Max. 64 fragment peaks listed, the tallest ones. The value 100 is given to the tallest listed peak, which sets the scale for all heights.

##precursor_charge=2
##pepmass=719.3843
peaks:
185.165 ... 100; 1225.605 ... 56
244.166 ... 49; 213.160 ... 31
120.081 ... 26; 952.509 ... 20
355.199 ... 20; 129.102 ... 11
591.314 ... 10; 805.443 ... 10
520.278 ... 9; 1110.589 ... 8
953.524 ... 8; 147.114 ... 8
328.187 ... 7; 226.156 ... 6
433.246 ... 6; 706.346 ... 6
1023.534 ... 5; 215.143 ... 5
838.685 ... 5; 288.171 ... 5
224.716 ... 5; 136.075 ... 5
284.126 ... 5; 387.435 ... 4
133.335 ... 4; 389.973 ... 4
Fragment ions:
120.081	imm F
129.102	y1-H2O
147.114	y1
185.165	a2
213.160	b2
226.156	y2-H2O
244.166	y2
328.187	b3
355.199	y3-H2O
433.246	int(AFTL)
520.278	y4
591.314	y5
805.443	y7
952.509	y8
1023.534	y9
1110.589	y10
1225.605	y11
Matches:
* IVDSAFTLAFEPK [very strong]
Mods: none
Elemental formula: C68H104N14O20
Calculated monoisotopic mass: 1436.7551 Da
Intensity explained: 87%
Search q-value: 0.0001
Species: Verticillium dahliae
Order taken from the database: I1-V2, T7-L8, F10-E11

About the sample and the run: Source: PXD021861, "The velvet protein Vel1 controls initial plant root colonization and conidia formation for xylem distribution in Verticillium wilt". The analysed material came from Verticillium dahliae JR2. Sample details: strain: JR2; material: mycelium; medium: potato dextrose medium; time: 72 h growth; extract: GFP-Trap affinity pull-down. Digestion of the proteins employed trypsin. MS/MS acquired on Q Exactive HF. Peaks come from MaxQuant's processed lists, in which most multiply charged fragments are given as 1+.